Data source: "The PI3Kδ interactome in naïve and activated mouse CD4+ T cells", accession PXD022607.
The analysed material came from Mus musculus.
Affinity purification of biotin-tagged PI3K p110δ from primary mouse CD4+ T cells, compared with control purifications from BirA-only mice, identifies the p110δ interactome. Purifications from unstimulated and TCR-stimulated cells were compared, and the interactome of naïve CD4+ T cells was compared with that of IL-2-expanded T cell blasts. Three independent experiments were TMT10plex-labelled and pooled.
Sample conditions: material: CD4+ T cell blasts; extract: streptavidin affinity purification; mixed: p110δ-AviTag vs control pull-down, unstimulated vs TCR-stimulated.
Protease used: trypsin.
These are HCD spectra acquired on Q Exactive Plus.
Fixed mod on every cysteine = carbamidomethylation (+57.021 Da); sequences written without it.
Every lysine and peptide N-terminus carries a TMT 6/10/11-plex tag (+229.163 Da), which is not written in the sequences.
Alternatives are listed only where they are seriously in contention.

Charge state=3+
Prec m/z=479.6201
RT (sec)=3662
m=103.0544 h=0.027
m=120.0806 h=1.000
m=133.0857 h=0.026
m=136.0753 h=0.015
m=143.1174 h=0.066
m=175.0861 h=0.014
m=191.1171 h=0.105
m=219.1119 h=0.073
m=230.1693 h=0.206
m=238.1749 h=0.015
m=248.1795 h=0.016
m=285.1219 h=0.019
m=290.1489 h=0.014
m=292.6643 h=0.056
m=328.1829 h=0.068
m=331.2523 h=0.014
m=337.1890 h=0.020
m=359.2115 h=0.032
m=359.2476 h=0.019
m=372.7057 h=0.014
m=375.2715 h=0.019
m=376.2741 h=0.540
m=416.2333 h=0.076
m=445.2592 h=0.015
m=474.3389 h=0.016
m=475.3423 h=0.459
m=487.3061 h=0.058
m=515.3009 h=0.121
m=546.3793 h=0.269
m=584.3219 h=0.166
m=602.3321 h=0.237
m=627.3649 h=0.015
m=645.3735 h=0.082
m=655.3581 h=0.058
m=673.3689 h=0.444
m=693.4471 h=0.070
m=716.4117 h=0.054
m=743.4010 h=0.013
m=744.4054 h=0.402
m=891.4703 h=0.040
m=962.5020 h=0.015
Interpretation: EGVSAAFAVK (confidence 99%)
Modified residues: only the fixed ones; Theoretical neutral mass: 1435.8441 Da; Precursor error: -3.9 ppm; Backbone bonds with an ion: 9 of 9; Observed mass: 1435.838 Da
Interpreted peaks: imm F at 120.0806, int AF-CO at 191.1171, int AF at 219.1119, intact tag at 230.1693, y2²⁺ at 238.1749, int AAF at 290.1489, b1 at 359.2115, y1-NH3 at 359.2476, y1 at 376.2741, b2 at 416.2333, y2 at 475.3423, a3 at 487.3061, b3 at 515.3009, y3 at 546.3793, b4-H2O at 584.3219, b4 at 602.3321, a5 at 645.3735, b5-H2O at 655.3581, b5 at 673.3689, y4 at 693.4471, a6 at 716.4117, b6 at 744.4054, b7 at 891.4703, b8 at 962.5020